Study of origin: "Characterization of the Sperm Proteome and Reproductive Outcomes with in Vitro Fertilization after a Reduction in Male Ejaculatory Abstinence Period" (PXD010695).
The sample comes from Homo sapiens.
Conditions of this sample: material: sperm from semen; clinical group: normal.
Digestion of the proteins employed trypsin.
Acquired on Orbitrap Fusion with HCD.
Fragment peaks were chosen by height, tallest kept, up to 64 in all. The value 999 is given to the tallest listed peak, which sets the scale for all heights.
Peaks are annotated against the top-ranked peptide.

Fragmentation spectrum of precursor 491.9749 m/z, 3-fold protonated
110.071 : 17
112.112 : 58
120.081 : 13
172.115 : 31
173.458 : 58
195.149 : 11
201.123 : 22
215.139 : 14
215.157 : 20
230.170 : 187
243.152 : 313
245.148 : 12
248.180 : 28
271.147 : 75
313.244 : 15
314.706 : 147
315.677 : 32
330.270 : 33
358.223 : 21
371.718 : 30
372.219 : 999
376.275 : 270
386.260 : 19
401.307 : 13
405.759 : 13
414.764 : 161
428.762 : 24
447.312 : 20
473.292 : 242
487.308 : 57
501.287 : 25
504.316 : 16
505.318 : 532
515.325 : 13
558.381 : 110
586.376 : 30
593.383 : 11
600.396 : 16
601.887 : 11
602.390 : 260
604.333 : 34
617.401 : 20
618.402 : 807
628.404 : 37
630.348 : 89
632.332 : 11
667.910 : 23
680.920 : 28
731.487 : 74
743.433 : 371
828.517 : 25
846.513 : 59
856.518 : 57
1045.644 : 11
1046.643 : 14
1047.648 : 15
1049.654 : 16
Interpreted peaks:
376.275  y1 +K[TMT6plex]
505.318  y2 +E
618.402  y3 +L
731.487  y4 +L
743.433  b4
372.219  b4 2+
856.518  b5 +L
428.762  b5 2+
487.308  y2-H2O
600.396  y3-H2O
586.376  a3
828.517  a5
230.170  tag ion
Proposed sequence: [TMT6plex]-ERVELLEK[TMT6plex], tentative, 45%; alternatively [TMT6plex]-ERVELIEK[TMT6plex], tentative, 45%
Precursor neutral mass: 1472.903 Da